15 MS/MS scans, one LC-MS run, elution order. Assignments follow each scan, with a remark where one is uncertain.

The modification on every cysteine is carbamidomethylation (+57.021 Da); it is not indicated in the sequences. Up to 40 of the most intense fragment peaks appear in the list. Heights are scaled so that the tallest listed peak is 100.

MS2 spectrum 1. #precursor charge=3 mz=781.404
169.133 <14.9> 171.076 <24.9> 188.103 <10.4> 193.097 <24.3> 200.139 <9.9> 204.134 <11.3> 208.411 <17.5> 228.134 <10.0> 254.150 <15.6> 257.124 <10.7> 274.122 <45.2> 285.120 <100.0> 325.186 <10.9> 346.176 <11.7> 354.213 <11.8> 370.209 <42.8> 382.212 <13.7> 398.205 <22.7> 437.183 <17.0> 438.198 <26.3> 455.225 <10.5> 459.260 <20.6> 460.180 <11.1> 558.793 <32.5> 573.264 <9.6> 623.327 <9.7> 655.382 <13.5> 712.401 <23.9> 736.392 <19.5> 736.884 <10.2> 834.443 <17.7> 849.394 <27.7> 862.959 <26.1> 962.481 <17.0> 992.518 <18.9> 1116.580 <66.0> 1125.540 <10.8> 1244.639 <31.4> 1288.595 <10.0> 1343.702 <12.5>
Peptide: GYP[Oxidation]GNIGPVGAVGAP[Oxidation]GPHGPVGPTGK, 0.35; anything else, 0.65
Annotated peaks: 193.097 (a2) | 204.134 (y2) | 228.134 (internal VGA) | 254.150 (internal GPV) | 285.120 (internal P[Oxidation]GN) | 325.186 (internal PVGA) | 382.212 (internal NIGP) | 398.205 (internal P[Oxidation]GNI) | 455.225 (internal P[Oxidation]GNIG) | 459.260 (y5) | 558.793 (y12++) | 655.382 (y7) | 712.401 (y8) | 736.392 (y17++) | 834.443 (y19++) | 862.959 (y20++) | 962.481 (b22-NH3++) | 1116.580 (y12) | 1244.639 (y14) | 1343.702 (y15)

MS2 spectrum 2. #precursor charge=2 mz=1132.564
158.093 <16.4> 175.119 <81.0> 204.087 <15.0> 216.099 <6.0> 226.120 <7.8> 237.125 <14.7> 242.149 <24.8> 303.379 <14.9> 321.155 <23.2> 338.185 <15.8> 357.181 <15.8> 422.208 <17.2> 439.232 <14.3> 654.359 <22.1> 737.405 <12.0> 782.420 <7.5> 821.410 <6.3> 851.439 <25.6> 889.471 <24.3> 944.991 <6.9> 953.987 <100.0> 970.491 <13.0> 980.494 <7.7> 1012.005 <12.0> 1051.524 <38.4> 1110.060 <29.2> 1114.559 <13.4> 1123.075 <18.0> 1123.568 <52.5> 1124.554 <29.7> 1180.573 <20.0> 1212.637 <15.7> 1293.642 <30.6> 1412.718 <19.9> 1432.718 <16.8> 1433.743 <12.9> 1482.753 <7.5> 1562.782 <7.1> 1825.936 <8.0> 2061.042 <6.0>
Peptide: LQDETNLRLEAENNLATYR with an M+1 precursor, 0.99
Annotated peaks: 158.093 (y1-NH3) | 175.119 (y1) | 216.099 (internal TN) | 242.149 (b2) | 321.155 (y2-NH3) | 338.185 (y2) | 357.181 (b3) | 422.208 (y3-NH3) | 439.232 (y3) | 737.405 (y6) | 851.439 (y7) | 889.471 (y15++) | 944.991 (y16-H2O++) | 953.987 (y16++) | 970.491 (b8) | 980.494 (y8) | 1051.524 (y9) | 1123.075 (precursor-H2O++) | 1123.568 (precursor-NH3++) | 1180.573 (y10) | 1212.637 (b10) | 1293.642 (y11) | 1412.718 (b12) | 1432.718 (y12-NH3)

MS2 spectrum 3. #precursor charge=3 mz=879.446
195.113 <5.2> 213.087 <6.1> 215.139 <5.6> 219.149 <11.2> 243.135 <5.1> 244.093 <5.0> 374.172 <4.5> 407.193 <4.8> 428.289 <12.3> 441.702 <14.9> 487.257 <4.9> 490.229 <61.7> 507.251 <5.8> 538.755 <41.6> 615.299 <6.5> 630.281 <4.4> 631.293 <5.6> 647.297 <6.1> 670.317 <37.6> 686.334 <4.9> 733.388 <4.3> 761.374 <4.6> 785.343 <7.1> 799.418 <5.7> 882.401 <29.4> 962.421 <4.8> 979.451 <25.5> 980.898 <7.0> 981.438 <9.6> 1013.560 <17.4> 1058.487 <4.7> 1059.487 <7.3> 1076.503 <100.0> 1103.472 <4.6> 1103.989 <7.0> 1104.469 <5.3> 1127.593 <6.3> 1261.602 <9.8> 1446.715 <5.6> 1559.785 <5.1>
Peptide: SSSTGNLLDKEELALPPPDYGTSSR with an M+2 precursor, 0.85; anything else, 0.15
Annotated peaks: 195.113 (internal PP) | 213.087 (internal PD) | 215.139 (internal EL-CO) | 243.135 (internal EL) | 244.093 (b3-H2O) | 407.193 (internal PPPD) | 441.702 (y8++) | 490.229 (y9++) | 507.251 (y5) | 538.755 (y10++) | 647.297 (b7) | 670.317 (y6) | 785.343 (y7) | 882.401 (y8) | 962.421 (y9-NH3) | 979.451 (y9) | 1058.487 (y10-H2O) | 1059.487 (y10-H2O iso1) | 1076.503 (y10) | 1261.602 (b12)

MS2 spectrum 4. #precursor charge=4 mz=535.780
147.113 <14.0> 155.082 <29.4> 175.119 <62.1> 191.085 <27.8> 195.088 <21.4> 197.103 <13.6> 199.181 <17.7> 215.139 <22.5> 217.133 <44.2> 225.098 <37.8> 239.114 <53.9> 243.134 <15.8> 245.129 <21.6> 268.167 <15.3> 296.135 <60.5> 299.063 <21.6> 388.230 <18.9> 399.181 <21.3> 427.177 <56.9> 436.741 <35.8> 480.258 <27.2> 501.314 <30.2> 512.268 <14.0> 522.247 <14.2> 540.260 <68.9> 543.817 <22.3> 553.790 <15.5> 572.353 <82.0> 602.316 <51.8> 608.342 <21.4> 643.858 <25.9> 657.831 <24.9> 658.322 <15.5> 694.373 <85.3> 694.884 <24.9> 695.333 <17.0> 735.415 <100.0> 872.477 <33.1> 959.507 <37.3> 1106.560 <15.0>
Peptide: THGMLPGLEPFSHYALNVR with an M+1 precursor, 0.99
Annotated peaks: 155.082 (internal PG) | 175.119 (y1) | 195.088 (internal HG) | 197.103 (internal SH-CO) | 215.139 (internal LE-CO) | 217.133 (internal PF-CO) | 225.098 (internal SH) | 239.114 (b2) | 243.134 (internal LE) | 245.129 (internal PF) | 268.167 (internal LPG) | 296.135 (b3) | 388.230 (y3) | 399.181 (a4) | 427.177 (b4) | 436.741 (y7++) | 480.258 (y8++) | 501.314 (y4) | 512.268 (a5) | 522.247 (b5-H2O) | 540.260 (b5) | 553.790 (y9++) | 572.353 (y5) | 602.316 (y10++) | 657.831 (y11-H2O++) | 658.322 (y11-NH3++) | 735.415 (y6) | 872.477 (y7) | 959.507 (y8)

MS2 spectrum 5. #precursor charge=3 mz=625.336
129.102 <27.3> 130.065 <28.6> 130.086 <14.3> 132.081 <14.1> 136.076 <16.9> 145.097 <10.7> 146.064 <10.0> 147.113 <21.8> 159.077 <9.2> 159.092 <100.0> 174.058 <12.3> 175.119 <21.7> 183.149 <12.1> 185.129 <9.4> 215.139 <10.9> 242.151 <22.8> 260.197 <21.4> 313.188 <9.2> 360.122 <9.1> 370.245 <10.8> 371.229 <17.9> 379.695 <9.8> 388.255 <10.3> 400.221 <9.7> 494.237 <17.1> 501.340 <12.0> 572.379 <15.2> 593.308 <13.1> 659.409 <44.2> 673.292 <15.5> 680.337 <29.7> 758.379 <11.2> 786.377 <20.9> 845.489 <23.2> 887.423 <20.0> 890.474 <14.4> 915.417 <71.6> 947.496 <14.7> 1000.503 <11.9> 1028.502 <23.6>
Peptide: GSGDREALELWSALQLK with an M+1 precursor, 0.99
Annotated peaks: 129.102 (y1-H2O) | 130.086 (y1-NH3) | 147.113 (y1) | 159.077 (internal SA) | 159.092 (immonium W) | 185.129 (internal AL) | 242.151 (internal LQ) | 260.197 (y2) | 313.188 (internal ALQ) | 370.245 (y3-H2O) | 371.229 (y3-NH3) | 388.255 (y3) | 400.221 (internal SALQ) | 501.340 (y4) | 572.379 (y5) | 659.409 (y6) | 673.292 (b7) | 758.379 (a8) | 786.377 (b8) | 845.489 (y7) | 887.423 (a9) | 915.417 (b9) | 1000.503 (a10) | 1028.502 (b10)

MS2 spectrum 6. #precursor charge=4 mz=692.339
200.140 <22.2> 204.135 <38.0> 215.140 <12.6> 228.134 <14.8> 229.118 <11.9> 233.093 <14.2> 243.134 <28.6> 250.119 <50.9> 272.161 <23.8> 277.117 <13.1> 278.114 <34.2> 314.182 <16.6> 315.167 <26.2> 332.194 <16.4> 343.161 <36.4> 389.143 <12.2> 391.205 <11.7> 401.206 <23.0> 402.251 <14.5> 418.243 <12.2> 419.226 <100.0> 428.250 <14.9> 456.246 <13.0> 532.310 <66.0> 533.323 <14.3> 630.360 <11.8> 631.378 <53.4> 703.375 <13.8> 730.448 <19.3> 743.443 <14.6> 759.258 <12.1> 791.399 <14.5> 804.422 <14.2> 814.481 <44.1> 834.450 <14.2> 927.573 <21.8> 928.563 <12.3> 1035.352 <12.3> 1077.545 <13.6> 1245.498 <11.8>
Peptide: SALEYNIFEGMECHGSPLVVISQGK with an M+1 precursor, 0.85; anything else, 0.15
Annotated peaks: 200.140 (internal NI-CO) | 204.135 (y2) | 215.140 (internal LE-CO) | 228.134 (internal NI) | 243.134 (internal LE) | 250.119 (internal YN-CO) | 272.161 (b3) | 277.117 (internal FE) | 278.114 (internal YN) | 314.182 (y3-H2O) | 315.167 (y3-NH3) | 332.194 (y3) | 401.206 (b4) | 419.226 (y4) | 428.250 (internal VISQ) | 532.310 (y5) | 631.378 (y6) | 730.448 (y7) | 791.399 (b7)

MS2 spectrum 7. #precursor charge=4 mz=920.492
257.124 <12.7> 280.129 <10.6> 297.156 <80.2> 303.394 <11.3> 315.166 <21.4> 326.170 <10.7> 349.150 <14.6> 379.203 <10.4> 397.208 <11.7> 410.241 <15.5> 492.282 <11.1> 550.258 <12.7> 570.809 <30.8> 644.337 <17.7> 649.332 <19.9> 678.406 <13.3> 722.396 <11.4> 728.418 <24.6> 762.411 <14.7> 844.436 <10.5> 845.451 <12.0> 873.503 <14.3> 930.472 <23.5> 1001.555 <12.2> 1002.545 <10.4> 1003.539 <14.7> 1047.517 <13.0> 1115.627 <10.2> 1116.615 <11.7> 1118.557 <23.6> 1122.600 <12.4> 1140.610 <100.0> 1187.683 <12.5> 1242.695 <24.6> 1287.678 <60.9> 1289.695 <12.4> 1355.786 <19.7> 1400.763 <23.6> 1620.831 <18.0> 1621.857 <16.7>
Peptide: NLSIEDPVEAIHVGSLIAAQGYIFPISDHVLTMK with an M+1 precursor, 0.90
Annotated peaks: 257.124 (internal AQG) | 297.156 (b3-H2O) | 315.166 (b3) | 326.170 (internal PVE) | 349.150 (internal QGY) | 379.203 (y3) | 397.208 (internal PVEA) | 410.241 (b4-H2O) | 492.282 (y4) | 570.809 (y10++) | 644.337 (y11++) | 649.332 (internal PISDHV) | 728.418 (y6) | 930.472 (y8) | 1002.545 (y18++) | 1122.600 (y10-H2O) | 1140.610 (y10) | 1287.678 (y11) | 1400.763 (y12) | 1620.831 (y14)

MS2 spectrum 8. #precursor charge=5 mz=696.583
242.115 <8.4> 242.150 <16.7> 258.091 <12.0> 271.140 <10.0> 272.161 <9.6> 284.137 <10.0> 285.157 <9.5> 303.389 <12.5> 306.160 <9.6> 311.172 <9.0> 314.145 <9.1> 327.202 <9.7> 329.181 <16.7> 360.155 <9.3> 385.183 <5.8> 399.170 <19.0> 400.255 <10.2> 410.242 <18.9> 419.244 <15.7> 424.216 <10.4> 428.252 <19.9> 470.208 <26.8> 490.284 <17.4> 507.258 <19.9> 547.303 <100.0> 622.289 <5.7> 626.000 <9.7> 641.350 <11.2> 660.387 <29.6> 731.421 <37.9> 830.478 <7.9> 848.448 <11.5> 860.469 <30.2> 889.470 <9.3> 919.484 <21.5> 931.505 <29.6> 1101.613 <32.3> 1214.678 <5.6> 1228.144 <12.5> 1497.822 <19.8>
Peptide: SLAGVVNAQALTSAFSPHTKPWIGLAEALGALMR with an M+1 precursor, 0.80; SLAGVVN[Deamidated]AQALTSAFSPHTKPWIGLAEALGALMR, 0.05; anything else, 0.15
Either deamidation, or the instrument picked a heavier isotope.
Annotated peaks for the first candidate: 242.150 (internal LAG) | 271.140 (internal AQA) | 272.161 (b3) | 284.137 (internal PW) | 285.157 (internal VNA) | 306.160 (y2) | 311.172 (b4-H2O) | 314.145 (internal NAQ) | 327.202 (internal TKP) | 329.181 (b4) | 385.183 (internal NAQA) | 400.255 (a5) | 410.242 (b5-H2O) | 419.244 (y3) | 428.252 (b5) | 490.284 (y4) | 547.303 (y5) | 660.387 (y6) | 731.421 (y7) | 860.469 (y8) | 931.505 (y9) | 1101.613 (y11) | 1214.678 (y12) | 1497.822 (y14)

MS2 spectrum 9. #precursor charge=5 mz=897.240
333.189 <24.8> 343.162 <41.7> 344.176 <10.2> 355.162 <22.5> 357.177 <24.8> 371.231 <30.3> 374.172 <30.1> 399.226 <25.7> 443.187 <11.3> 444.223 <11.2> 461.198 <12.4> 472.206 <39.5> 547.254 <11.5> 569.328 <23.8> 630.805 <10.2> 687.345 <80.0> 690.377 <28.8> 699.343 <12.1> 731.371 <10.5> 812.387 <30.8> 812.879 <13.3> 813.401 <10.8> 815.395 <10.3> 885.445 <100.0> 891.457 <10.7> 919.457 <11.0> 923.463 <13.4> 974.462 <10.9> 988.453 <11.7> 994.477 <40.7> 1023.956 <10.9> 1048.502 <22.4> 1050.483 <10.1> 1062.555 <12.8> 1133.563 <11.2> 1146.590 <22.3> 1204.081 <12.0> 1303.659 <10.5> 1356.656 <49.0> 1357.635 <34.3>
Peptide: GLDLQGFLNDLENAPEFSIFVLHACAHNPTGTDPTPEQWK with an M+3 precursor, 0.40; GLDLQGFLN[Deamidated]DLENAPEFSIFVLHACAHNPTGTDPTPEQWK with an M+2 precursor, 0.10; GLDLQGFLNDLEN[Deamidated]APEFSIFVLHACAHNPTGTDPTPEQWK with an M+2 precursor, 0.10; anything else, 0.40
Either deamidation, or the instrument picked a heavier isotope.
Annotated peaks for the first candidate: 333.189 (y2) | 343.162 (internal LND) | 344.176 (y5++) | 355.162 (internal PEQ) | 357.177 (internal DLQ) | 371.231 (a4) | 374.172 (internal PEF) | 399.226 (b4) | 444.223 (y3-NH3) | 472.206 (internal NDLE) | 687.345 (y5) | 731.371 (b7) | 885.445 (y7) | 1023.956 (y18++)

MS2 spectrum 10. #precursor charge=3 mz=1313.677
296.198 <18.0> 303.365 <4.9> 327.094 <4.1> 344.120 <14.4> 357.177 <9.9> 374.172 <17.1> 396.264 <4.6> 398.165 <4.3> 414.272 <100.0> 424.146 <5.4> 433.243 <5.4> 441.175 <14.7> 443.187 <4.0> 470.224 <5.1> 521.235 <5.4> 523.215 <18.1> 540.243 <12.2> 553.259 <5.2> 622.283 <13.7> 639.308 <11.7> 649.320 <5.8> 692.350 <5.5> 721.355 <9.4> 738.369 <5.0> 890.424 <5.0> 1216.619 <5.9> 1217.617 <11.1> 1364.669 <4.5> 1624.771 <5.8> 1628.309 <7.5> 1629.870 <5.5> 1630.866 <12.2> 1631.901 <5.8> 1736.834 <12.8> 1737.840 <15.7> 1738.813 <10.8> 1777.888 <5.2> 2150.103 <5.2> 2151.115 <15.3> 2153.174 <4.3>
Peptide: DNNPVVVLENELMYGVPFEFPSEAQSKDFLIPIGK with an M+3 precursor, 0.40; DNNPVVVLENELMYGVPFEFPSEAQ[Deamidated]SKDFLIPIGK with an M+2 precursor, 0.15; DNNPVVVLEN[Deamidated]ELMYGVPFEFPSEAQSKDFLIPIGK with an M+2 precursor, 0.05; anything else, 0.40
Either deamidation, or the instrument picked a heavier isotope.
Annotated peaks for the first candidate: 296.198 (internal PVV) | 327.094 (b3-NH3) | 344.120 (b3) | 357.177 (internal LEN) | 374.172 (internal ELM) | 414.272 (y4) | 424.146 (b4-NH3) | 441.175 (b4) | 523.215 (b5-NH3) | 540.243 (b5) | 622.283 (b6-NH3) | 639.308 (b6) | 721.355 (b7-NH3) | 738.369 (b7) | 1629.870 (y15) | 1630.866 (y15 iso1) | 2150.103 (y19) | 2151.115 (y19 iso1)

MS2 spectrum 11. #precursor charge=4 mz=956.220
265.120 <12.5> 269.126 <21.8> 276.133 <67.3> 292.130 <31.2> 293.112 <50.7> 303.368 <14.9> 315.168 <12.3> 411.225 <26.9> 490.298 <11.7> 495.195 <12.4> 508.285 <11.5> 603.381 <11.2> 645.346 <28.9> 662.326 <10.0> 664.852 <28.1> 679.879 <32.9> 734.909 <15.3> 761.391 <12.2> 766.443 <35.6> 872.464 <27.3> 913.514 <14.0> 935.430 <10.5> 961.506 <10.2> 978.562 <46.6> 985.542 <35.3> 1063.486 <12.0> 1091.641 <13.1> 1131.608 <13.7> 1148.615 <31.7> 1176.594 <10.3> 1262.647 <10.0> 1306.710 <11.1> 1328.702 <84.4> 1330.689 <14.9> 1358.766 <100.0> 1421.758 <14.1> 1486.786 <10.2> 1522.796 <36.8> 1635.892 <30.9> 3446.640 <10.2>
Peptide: AMYEMPTLEHDLEQ[Deamidated]LYQELQPLYLNLHAYVR, 0.30; AMYEMPTLEHDLEQLYQELQPLYLNLHAYVR with an M+1 precursor, 0.30; AMYEMPTLEHDLEQLYQ[Deamidated]ELQPLYLNLHAYVR, 0.25; AMYEMPTLEHDLEQLYQELQ[Deamidated]PLYLNLHAYVR, 0.10
Either deamidation, or the instrument picked a heavier isotope.
Annotated peaks for the first candidate: 495.195 (b4) | 508.285 (y4) | 645.346 (y5) | 679.879 (y11++) | 872.464 (y7) | 985.542 (y8) | 1131.608 (y18++) | 1148.615 (y9) | 1358.766 (y11) | 1486.786 (y12)

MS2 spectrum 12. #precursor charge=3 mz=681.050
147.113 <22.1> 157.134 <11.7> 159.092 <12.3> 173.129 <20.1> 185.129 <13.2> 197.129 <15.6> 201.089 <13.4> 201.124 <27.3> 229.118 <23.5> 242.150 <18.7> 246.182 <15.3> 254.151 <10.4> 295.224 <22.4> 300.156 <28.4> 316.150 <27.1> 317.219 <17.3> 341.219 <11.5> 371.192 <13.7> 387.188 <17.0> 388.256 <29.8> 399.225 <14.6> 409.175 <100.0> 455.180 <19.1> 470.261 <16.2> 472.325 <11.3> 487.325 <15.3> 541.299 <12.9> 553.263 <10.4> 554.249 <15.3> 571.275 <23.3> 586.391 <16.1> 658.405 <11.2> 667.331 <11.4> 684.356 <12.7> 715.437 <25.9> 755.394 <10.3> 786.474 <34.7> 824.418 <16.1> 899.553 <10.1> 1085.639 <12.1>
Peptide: QLDDVLASIDALAEVVAAVK with an M+1 precursor, 0.99
Annotated peaks: 147.113 (y1) | 157.134 (internal LA-CO) | 173.129 (internal SI-CO) | 185.129 (internal LA) | 201.089 (internal AE) | 201.124 (internal SI) | 229.118 (internal LD) | 242.150 (b2) | 246.182 (y2) | 300.156 (internal IDA) | 316.150 (internal SID) | 317.219 (y3) | 341.219 (internal VVAA) | 371.192 (internal DALA) | 387.188 (internal ASID) | 388.256 (y4) | 399.225 (internal DVLA) | 455.180 (b4-NH3) | 487.325 (y5) | 553.263 (b5-H2O) | 554.249 (b5-NH3) | 571.275 (b5) | 586.391 (y6) | 667.331 (b6-NH3) | 684.356 (b6) | 715.437 (y7) | 755.394 (b7) | 786.474 (y8) | 824.418 (b8-H2O) | 899.553 (y9)

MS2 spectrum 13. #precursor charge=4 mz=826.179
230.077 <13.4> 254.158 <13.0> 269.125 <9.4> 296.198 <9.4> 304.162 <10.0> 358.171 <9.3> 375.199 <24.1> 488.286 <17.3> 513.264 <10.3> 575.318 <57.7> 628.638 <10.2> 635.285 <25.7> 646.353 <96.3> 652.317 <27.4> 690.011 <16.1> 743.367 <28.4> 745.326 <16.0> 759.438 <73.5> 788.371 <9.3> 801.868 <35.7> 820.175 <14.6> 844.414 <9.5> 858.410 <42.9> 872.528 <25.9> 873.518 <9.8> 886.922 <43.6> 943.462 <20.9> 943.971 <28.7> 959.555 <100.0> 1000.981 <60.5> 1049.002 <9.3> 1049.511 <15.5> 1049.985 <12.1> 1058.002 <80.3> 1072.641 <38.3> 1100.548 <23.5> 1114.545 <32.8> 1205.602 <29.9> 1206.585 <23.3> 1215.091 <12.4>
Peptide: RPWEEGNREDGYLLGLDNLISILASLAER with an M+2 precursor, 0.98
Annotated peaks: 230.077 (internal DN) | 254.158 (b2) | 304.162 (y2) | 358.171 (y3-NH3) | 375.199 (y3) | 488.286 (y4) | 575.318 (y5) | 635.285 (b10++) | 646.353 (y6) | 743.367 (b19+++) | 745.326 (b12++) | 759.438 (y7) | 801.868 (b13++) | 858.410 (b14++) | 872.528 (y8) | 886.922 (b15++) | 943.462 (b16++) | 943.971 (b16++ iso1) | 959.555 (y9) | 1000.981 (b17++) | 1049.002 (b18-H2O++) | 1049.511 (b18-H2O++ iso1) | 1058.002 (b18++) | 1072.641 (y10) | 1114.545 (b19++) | 1205.602 (b21-H2O++)

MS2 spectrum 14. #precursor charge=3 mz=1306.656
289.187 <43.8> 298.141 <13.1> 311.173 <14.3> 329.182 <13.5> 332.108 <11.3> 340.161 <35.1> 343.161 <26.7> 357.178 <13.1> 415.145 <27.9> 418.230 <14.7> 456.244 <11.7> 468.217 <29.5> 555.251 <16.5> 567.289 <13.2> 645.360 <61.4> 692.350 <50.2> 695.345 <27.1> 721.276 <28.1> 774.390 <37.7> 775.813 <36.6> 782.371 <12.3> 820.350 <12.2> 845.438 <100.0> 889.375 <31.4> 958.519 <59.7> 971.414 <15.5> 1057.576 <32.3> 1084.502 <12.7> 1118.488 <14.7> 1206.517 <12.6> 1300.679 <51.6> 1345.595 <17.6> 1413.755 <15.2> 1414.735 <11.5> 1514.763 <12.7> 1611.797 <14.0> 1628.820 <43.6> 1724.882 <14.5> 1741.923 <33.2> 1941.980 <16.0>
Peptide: NLPGGQQSSSQNFSEDTVVSLLNTINEVIAENLEAAK with an M+1 precursor, 0.90
Annotated peaks: 289.187 (y3) | 311.173 (internal LNT-H2O) | 329.182 (internal LNT) | 332.108 (internal SED) | 340.161 (internal PGGQ) | 343.161 (internal NEV) | 357.178 (internal INE) | 418.230 (y4) | 456.244 (internal INEV) | 468.217 (internal PGGQQ) | 555.251 (internal PGGQQS) | 567.289 (b6) | 645.360 (y6) | 695.345 (b7) | 774.390 (y7) | 782.371 (b8) | 845.438 (y8) | 958.519 (y9) | 1057.576 (y10) | 1084.502 (b11) | 1300.679 (y12) | 1345.595 (b13) | 1413.755 (y13) | 1611.797 (y30++) | 1628.820 (y15) | 1724.882 (y16-NH3) | 1741.923 (y16)

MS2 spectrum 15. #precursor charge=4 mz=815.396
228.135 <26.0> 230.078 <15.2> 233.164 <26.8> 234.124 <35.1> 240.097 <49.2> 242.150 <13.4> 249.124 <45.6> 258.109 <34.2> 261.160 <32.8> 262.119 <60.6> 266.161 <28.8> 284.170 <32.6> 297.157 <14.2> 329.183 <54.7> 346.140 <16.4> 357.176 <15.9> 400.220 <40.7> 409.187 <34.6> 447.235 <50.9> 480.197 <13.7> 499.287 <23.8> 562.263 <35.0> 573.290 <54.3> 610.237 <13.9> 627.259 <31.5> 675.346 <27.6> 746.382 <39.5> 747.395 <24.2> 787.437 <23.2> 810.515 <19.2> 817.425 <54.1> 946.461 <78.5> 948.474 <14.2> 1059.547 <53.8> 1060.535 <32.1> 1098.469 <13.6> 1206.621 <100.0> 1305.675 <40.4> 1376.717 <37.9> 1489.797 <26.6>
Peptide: SMFNFLENDVEQVSQLAVFIEAALDYHK with an M+1 precursor, 0.45; SMFNFLEN[Deamidated]DVEQVSQLAVFIEAALDYHK, 0.25; SMFNFLENDVEQ[Deamidated]VSQLAVFIEAALDYHK, 0.15; SMFNFLENDVEQVSQ[Deamidated]LAVFIEAALDYHK, 0.10
Either deamidation, or the instrument picked a heavier isotope.
Annotated peaks for the first candidate: 228.135 (internal QV) | 230.078 (internal ND) | 233.164 (internal FL-CO) | 234.124 (internal FN-CO) | 240.097 (internal EQ-H2O) | 242.150 (internal QL) | 258.109 (internal EQ) | 261.160 (internal FL) | 262.119 (internal FN) | 266.161 (y2-H2O) | 284.170 (y2) | 329.183 (internal SQL) | 357.176 (internal LEN) | 400.220 (internal SQLA) | 409.187 (internal FNF) | 447.235 (y3) | 480.197 (b4) | 562.263 (y4) | 610.237 (b5-NH3) | 627.259 (b5) | 675.346 (y5) | 746.382 (y6) | 817.425 (y7) | 946.461 (y8) | 1059.547 (y9) | 1098.469 (b9) | 1206.621 (y10) | 1305.675 (y11) | 1376.717 (y12) | 1489.797 (y13)

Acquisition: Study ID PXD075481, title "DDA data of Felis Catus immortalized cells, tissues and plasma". The origin of the sample is Felis catus. Resource study building a PeptideAtlas of the domestic cat proteome from immortalized feline cell lines, several tissues and serum using DDA proteomics. Tissues come from a single healthy cat, acquired as technical replicate runs; the aim is identification coverage, not comparison between groups. Tissue homogenized in 8 M urea, reduced (TCEP), alkylated (iodoacetamide), trypsin digested, C18 cleaned; nanoLC DDA on Q Exactive HF, mostly 4 h gradients, three replicate runs per tissue. The proteins underwent trypsin digestion. The spectra come from Q Exactive HF, and fragmentation was by HCD.